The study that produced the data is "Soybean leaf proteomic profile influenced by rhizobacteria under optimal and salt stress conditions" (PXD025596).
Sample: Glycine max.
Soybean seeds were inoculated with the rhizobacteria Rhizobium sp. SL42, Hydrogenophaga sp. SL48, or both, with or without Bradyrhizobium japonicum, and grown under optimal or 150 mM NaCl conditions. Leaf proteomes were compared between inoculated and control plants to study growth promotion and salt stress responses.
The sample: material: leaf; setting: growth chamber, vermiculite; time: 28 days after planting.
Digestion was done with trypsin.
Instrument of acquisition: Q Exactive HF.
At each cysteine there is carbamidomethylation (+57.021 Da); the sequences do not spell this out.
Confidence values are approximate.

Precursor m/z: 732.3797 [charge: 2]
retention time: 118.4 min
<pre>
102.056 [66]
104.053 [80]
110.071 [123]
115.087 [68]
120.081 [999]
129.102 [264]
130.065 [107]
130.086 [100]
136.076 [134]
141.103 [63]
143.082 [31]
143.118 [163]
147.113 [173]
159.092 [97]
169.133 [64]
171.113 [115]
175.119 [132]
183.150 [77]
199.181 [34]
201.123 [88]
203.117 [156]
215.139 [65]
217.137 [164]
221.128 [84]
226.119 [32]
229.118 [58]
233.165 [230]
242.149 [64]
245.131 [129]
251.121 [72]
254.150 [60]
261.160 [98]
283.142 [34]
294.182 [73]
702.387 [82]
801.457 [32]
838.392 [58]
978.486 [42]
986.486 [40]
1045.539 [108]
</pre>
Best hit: GLTFDEVEVIWR (probable, 90%)
Formula: C68H102N16O20
Calculated mass: 1462.7456 Da
Precursor mass error: -0.5 ppm
Bonds covered: 5 of 11
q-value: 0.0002
Protein: Major facilitator superfamily (MFS) profile domain-containing protein (LOC100802679, A0A0R4J3X7)
Species: Glycine max
Observed mass: 1462.745 Da
Stretches of unproven order: G1-L2, T3-F4, D5-E6, E8-W11
Fragment matches: 102.056: Imm-E; 120.081: Imm-F; 143.118: a2; 159.092: Imm-W; 171.113: b2; 175.119: y1; 254.150: b3-H2O; 702.387: y5; 801.457: y6; 1045.539: y8